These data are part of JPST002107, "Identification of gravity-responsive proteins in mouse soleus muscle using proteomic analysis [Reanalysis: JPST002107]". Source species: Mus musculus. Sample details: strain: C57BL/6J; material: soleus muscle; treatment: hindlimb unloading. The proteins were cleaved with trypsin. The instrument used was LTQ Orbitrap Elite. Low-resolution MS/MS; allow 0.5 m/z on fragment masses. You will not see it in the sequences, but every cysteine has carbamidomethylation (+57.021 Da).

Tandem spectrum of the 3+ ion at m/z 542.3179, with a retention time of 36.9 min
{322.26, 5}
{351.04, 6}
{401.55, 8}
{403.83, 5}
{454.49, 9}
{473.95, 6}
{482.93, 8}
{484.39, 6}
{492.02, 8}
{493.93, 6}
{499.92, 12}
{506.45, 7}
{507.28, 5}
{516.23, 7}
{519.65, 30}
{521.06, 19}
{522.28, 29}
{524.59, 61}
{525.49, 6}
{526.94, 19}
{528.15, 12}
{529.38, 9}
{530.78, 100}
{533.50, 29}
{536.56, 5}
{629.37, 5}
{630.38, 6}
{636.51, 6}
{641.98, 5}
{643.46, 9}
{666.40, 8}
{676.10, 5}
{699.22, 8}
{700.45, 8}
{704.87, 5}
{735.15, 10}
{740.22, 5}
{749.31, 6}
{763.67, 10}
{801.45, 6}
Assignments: 643.46 [y5], 700.45 [y6 +G], 801.45 [y7 +T], 506.45 [y9^2+ +PL], 735.15 [y13^2+], 763.67 [y14^2+ +G], 492.02 [b10^2+], 454.49 [b9-H2O^2+], 482.93 [b10-H2O^2+], 666.40 [b13-H2O^2+]
Likeliest peptide: VGTTRVPLTGPVK[Carbamyl]EK
Confidence: likely
Competing matches: VGTTRVPLTGPVKEK[Carbamyl] (unlikely)
Localization is not certain.
Precursor neutral mass: 1623.932 Da